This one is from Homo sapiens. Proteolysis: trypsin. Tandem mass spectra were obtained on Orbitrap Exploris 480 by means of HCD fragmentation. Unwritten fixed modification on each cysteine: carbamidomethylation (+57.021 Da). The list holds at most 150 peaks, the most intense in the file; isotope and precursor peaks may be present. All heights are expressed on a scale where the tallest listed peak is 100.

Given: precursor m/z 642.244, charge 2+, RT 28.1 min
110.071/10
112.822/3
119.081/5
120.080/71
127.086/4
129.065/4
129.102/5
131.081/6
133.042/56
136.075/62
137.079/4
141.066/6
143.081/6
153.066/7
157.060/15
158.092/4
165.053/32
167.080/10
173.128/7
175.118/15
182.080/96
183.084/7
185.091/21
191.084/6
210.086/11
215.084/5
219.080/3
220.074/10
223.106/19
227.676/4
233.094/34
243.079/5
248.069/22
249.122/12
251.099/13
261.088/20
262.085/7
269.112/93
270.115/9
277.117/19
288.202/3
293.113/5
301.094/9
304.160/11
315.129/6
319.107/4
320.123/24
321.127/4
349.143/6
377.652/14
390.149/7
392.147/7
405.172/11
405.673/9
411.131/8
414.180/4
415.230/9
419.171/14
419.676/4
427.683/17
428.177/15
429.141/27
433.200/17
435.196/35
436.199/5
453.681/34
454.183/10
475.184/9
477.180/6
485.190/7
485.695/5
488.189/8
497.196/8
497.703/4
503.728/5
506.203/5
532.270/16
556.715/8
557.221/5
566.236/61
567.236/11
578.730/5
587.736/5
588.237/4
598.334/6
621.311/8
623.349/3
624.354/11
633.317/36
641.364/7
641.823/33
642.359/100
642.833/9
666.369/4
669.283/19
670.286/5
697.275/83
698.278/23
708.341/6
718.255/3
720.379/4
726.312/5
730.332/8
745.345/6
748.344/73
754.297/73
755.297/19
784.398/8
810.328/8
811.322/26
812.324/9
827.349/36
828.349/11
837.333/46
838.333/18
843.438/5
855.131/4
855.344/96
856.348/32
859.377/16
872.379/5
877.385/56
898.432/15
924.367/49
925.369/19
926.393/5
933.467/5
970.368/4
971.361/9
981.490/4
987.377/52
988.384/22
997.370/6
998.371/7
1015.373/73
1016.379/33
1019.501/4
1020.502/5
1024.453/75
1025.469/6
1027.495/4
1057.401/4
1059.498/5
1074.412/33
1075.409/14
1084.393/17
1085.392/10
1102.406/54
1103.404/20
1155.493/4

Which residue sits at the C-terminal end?
Y, tyrosine.

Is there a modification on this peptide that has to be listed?
Modifications to report: none.

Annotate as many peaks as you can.
182.080: y1
269.112: y2
429.141: y3
718.255: y6
435.196: b3
566.236: b4
697.275: b5
349.143: b5(2+)
754.297: b6
377.652: b6(2+)
855.344: b7
428.177: b7(2+)
1015.373: b8
1102.406: b9
251.099: y2-H2O
411.131: y3-H2O
837.333: b7-H2O
419.171: b7-H2O(2+)
997.370: b8-H2O
1084.393: b9-H2O
669.283: a5
827.349: a7
987.377: a8
1074.412: a9
220.074: int(CS-CO)
248.069: int(CS)
262.085: int(TC)
301.094: int(GTC-H2O)
319.107: int(GTC)
133.042: immonium C(cam)
136.075: immonium Y
137.079: immonium Y 13C
183.084: y1 13C
270.115: y2 13C
419.676: b7-H2O(2+) 13C
436.199: b3 13C
567.236: b4 13C
670.286: a5 13C
698.278: b5 13C
755.297: b6 13C
828.349: a7 13C
838.333: b7-H2O 13C
856.348: b7 13C
988.384: a8 13C
998.371: b8-H2O 13C
1016.379: b8 13C
1075.409: a9 13C
1085.392: b9-H2O 13C
1103.404: b9 13C

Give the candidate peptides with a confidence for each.
RYDMMGTCSY
How sure: near certain

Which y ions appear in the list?
y1, y2, y3 and y6.

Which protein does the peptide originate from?
IgGFc-binding protein (FCGBP, Q9Y6R7), residues 487 to 496.